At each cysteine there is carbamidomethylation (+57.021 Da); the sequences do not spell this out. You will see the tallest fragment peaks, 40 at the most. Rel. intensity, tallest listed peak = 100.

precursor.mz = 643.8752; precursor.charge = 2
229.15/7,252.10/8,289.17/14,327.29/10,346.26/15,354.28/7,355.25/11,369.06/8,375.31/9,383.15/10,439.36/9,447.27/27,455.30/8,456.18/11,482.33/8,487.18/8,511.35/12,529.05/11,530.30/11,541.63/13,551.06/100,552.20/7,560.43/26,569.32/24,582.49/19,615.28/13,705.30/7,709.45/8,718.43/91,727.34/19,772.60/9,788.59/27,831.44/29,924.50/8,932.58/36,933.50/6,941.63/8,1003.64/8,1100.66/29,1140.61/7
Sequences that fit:
* VSPATLSAITGAAK | confident, 99%
Modified residues: none; Explained intensity: 70%; Bonds covered: 10 of 13; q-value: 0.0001; Stretches of unproven order: V1-S2, S7-A8
Assignments:
y12++ 551.06
y8+ 718.43
y10+ 932.58
y9+ 831.44
y12+ 1100.66
y5+ 447.27
y6+ 560.43
b6+ 569.32
b8+ 727.34
y4+ 346.26
y3+ 289.17
b4+ 355.25
b5+ 456.18
a4+ 327.29
b8-H2O+ 709.45
b10+ 941.63
b10-NH3+ 924.50
y11+ 1003.64
b13+ 1140.61
y10+ iso1 933.50

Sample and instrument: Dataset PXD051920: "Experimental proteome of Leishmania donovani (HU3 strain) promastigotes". Sampled organism(s): Leishmania donovani. Sample conditions: strain: HU3; material: promastigote cells; time: mid-logarithmic growth phase; medium: RPMI with 10% fetal bovine serum and hemin. Protease used: trypsin. Data were collected on LTQ Orbitrap Velos. Fragment tolerance: 0.5 m/z.